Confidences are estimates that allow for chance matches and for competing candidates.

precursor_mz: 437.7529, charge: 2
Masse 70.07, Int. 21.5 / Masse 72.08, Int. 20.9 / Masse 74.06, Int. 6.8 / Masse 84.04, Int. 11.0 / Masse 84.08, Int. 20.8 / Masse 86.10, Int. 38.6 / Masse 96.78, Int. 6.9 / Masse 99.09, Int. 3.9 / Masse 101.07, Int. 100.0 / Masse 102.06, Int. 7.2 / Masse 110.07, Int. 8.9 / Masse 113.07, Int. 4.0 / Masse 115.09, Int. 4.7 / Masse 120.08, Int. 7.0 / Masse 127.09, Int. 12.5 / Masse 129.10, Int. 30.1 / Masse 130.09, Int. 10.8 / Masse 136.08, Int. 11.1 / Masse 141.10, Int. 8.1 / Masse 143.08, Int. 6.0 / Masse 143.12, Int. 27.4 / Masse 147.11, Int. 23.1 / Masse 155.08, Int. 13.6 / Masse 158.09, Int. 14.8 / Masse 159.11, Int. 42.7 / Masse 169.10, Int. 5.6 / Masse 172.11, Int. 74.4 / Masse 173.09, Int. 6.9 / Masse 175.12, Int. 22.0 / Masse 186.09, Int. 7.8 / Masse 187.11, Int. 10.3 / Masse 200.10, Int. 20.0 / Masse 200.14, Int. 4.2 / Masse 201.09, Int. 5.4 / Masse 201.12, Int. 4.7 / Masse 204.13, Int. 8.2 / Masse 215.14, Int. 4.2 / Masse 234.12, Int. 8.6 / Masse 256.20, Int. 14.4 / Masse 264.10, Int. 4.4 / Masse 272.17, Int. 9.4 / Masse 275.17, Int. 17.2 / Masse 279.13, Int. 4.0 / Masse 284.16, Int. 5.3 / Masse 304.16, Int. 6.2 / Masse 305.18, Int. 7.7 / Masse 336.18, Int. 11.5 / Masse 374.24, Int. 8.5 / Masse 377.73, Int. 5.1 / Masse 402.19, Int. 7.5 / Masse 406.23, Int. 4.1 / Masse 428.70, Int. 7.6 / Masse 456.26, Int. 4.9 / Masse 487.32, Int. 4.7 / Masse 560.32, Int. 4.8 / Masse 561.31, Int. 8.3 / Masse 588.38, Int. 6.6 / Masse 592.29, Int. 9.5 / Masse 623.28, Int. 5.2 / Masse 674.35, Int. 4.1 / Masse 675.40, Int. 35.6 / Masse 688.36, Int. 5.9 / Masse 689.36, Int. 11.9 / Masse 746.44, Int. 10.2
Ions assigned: 147.11: y1, 275.17: y3, 374.24: y4, 487.32: y5, 588.38: y6, 675.40: y7, 746.44: y8, 200.10: b2, 129.10: y1-H2O, 130.09: y1-NH3, 200.14: y2-H2O, 201.12: y2-NH3, 101.07: a1, 172.11: a2, 215.14: int TL, 72.08: V immonium, 74.06: T immonium, 84.08: K-NH3 immonium, 86.10: L/I immonium
Ranked matches:
1. [Carbamidomethyl]-AASTLVGAK [probable]
Formula: C37H67N11O13 | Precursor error: -0.8 ppm | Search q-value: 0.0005 | Neutral mass: 873.491 Da

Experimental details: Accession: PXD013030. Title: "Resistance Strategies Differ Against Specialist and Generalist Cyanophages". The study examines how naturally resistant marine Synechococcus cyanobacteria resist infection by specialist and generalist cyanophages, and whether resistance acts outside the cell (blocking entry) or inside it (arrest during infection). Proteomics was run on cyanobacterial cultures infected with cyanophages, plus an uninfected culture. Peptides were generated by digestion with trypsin. Acquired on Q Exactive with HCD.